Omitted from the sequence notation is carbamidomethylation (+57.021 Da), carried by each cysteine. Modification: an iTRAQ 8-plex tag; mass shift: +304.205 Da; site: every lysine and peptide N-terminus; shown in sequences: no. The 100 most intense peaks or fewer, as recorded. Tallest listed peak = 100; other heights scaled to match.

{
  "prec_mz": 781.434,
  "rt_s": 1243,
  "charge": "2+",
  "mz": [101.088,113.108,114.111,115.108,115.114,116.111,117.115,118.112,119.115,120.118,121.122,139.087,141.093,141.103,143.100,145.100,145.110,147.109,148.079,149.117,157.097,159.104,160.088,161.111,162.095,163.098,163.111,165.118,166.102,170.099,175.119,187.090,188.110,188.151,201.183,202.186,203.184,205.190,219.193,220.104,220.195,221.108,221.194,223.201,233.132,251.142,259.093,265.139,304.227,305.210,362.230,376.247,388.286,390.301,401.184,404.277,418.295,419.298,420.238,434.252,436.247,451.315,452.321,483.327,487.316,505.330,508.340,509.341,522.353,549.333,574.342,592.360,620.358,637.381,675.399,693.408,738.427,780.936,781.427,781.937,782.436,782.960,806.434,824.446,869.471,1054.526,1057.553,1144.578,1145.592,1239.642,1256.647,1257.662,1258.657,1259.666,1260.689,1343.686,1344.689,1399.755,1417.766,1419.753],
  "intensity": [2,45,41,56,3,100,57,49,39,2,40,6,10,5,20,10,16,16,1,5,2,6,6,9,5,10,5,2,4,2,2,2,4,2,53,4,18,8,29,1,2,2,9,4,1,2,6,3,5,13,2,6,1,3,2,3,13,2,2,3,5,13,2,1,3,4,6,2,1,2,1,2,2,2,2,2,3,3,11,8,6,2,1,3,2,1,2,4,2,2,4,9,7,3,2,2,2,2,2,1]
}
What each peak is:
tag reporter: 113.108
tag reporter: 114.111
tag reporter: 115.108
tag reporter: 115.114
tag reporter: 116.111
tag reporter: 117.115
tag reporter: 118.112
tag reporter: 119.115
tag reporter: 120.118
tag reporter: 121.122
cleaved tag: 305.210
a(1): 390.301
b(1): 418.295
b(1) isotope: 419.298
y(1): 451.315
y(1) isotope: 452.321
b(2)-H2O: 487.316
b(2): 505.330
y(2): 508.340
y(2) isotope: 509.341
b(3)-H2O: 574.342
b(3): 592.360
y(3)-NH3: 620.358
y(3): 637.381
b(4)-H2O: 675.399
b(4): 693.408
y(4): 738.427
b(5)-H2O: 806.434
b(5): 824.446
y(5): 869.471
b(7): 1054.526
y(7): 1057.553
y(8): 1144.578
Hits: {"LSSTMTEGK": "very high, 99%"}
Modified residues: only the fixed ones | Formula: C52[13C]14H116N16[15N]2O22S | Intensity explained: 57% | Source protein: Dihydrolipoamide acetyltransferase component of pyruvate dehydrogenase complex (MAE_59640, B0JJ78) | Species: Microcystis aeruginosa | Precursor neutral mass: 1560.853 Da | Peptide ends: one end was not made by the enzyme

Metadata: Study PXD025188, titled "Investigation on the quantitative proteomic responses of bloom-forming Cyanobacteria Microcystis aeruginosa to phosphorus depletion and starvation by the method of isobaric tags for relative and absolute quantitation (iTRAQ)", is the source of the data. Taxon: Microcystis aeruginosa. The sample: strain: FACHB-905; material: cells; medium: BG-11 with varied phosphorus; time: 7 days; mixed conditions: phosphorus 5.4 mg/L (2 replicates), 0.054 mg/L (3 replicates), 0 mg/L (3 replicates); fraction: SCX fraction 7. Protease for the digest: trypsin. Setup: Q Exactive HF, HCD.